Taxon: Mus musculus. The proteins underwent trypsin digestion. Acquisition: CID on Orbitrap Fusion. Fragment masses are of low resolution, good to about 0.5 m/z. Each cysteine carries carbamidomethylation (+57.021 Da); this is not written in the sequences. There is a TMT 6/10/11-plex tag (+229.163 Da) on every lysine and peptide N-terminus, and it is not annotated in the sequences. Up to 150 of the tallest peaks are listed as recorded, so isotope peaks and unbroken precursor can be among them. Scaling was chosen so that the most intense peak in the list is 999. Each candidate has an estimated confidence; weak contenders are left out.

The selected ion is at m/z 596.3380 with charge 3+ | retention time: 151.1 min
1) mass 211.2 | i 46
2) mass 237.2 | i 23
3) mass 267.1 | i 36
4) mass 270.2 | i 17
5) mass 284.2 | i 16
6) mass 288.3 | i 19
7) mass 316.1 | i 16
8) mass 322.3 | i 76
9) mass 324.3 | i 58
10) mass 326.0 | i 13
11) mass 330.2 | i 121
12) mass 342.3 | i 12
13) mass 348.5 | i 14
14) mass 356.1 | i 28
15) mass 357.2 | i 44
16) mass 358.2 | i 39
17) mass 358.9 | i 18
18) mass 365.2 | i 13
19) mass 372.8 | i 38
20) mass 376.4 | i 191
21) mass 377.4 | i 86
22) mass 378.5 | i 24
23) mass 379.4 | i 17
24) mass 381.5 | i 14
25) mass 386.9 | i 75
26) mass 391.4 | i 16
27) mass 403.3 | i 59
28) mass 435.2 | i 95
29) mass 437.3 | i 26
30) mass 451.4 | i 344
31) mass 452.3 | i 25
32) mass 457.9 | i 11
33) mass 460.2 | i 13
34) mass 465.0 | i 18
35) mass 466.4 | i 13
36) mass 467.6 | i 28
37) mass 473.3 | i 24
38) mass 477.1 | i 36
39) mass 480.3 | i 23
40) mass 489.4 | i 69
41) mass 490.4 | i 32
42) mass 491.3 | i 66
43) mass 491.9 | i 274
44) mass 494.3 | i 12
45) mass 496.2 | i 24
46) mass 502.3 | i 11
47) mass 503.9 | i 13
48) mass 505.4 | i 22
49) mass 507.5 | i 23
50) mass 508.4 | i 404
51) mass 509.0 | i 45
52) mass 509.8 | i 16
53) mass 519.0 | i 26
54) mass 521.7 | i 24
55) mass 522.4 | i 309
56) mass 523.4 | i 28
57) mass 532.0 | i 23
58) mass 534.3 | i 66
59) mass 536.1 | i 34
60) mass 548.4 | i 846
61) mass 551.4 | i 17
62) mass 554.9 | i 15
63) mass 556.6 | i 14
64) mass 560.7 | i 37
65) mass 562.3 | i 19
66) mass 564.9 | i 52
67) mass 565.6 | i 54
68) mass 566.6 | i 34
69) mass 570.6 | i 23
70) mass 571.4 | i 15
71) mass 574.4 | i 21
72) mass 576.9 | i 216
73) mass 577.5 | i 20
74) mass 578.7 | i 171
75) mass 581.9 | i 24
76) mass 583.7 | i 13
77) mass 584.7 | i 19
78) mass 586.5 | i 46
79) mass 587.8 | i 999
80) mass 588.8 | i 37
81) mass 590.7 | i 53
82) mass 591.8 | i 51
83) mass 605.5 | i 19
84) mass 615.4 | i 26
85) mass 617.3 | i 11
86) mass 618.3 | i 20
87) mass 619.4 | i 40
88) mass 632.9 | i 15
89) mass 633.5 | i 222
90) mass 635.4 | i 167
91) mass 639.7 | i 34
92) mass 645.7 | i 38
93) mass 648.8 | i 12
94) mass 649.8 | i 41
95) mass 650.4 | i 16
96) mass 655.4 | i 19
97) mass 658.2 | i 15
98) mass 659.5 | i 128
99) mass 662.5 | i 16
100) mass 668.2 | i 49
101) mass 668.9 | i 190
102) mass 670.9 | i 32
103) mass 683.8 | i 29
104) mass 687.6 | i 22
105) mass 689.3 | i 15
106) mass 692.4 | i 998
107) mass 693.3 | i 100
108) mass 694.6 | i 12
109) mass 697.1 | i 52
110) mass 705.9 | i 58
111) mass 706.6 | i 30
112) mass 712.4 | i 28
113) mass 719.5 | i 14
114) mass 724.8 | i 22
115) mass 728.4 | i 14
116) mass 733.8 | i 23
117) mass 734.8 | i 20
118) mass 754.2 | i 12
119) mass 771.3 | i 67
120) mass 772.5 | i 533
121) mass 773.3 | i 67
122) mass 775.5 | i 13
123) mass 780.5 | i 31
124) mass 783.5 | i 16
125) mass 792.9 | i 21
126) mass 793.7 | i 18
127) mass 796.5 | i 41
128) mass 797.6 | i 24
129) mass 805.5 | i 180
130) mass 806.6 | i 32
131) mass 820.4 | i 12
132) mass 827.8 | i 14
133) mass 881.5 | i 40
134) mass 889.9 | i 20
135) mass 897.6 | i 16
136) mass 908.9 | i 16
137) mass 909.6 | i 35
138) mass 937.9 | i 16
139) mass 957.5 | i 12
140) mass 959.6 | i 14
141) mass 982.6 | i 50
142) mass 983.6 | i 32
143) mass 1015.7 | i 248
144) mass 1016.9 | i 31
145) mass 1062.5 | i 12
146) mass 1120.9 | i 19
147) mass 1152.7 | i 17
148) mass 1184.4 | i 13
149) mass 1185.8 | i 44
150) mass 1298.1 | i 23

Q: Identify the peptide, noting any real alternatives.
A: {"HEYLPILGLAEFR": "99%"}

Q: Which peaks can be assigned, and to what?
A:
ion	m/z
y(2)	322.3
y(3)	451.4
y(4)	522.4
y(5)	635.4
y(6)	692.4
y(7)	805.5
y(7)++	403.3
y(9)	1015.7
y(9)++	508.4
y(10)++	564.9
b(3)	659.5
b(3)++	330.2
b(4)	772.5
b(5)++	435.2
b(6)	982.6
b(6)++	491.9
b(7)++	548.4
b(8)++	576.9
b(9)++	633.5
b(10)++	668.9
y(3) M+1	452.3
y(4) M+1	523.4
y(6) M+1	693.3
b(4) M+1	773.3
y(7) M+1	806.6
b(6) M+1	983.6
y(9) M+1	1016.9

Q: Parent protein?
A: Aspartate aminotransferase, cytoplasmic (Got1, P05201), residues 69 to 81.

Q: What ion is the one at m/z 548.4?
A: Assignment for m/z 548.4: b(7)++, i.e. the first 7 residues (HEYLPIL), charge 2+.